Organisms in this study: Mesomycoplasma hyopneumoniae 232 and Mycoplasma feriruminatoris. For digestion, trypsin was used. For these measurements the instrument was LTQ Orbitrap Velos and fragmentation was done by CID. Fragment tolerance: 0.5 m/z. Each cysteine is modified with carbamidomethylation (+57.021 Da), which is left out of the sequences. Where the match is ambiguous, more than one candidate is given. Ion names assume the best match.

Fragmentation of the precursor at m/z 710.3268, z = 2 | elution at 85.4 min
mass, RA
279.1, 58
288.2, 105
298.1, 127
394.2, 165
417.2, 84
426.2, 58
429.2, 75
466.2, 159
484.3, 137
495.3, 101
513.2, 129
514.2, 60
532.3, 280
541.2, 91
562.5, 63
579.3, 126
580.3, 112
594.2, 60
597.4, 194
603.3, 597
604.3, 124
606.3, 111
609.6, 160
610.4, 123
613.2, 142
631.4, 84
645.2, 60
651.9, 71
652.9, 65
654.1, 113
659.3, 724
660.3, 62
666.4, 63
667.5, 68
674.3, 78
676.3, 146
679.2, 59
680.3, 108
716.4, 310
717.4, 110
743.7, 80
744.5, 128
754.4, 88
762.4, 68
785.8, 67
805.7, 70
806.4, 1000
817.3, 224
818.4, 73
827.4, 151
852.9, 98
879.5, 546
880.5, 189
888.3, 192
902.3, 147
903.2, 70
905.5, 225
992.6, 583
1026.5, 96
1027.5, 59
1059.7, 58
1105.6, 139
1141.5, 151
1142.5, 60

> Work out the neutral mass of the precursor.
With 1.00728 as the proton mass, (m/z − 1.00728) × 2 = 1418.639 Da.

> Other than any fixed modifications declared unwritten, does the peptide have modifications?
Nope.

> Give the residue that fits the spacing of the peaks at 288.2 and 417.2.
Subtraction gives 129.0, which matches the residue mass of glutamate (E) (129.0).

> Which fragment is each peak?
y2 288.2, y3 417.2, y4 532.3, y5 603.3, y6 716.4, y7 879.5, y8 1026.5, y9 1141.5, b2 279.1, b3 394.2, b4 541.2, b6 817.3, b7 888.3, a4 513.2, a5 676.3, y5 isotope 604.3, y6 isotope 717.4, b6 isotope 818.4, y7 isotope 880.5, y8 isotope 1027.5, y9 isotope 1142.5

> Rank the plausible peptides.
YDDFYLADELR (99%)

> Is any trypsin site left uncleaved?
No site was missed.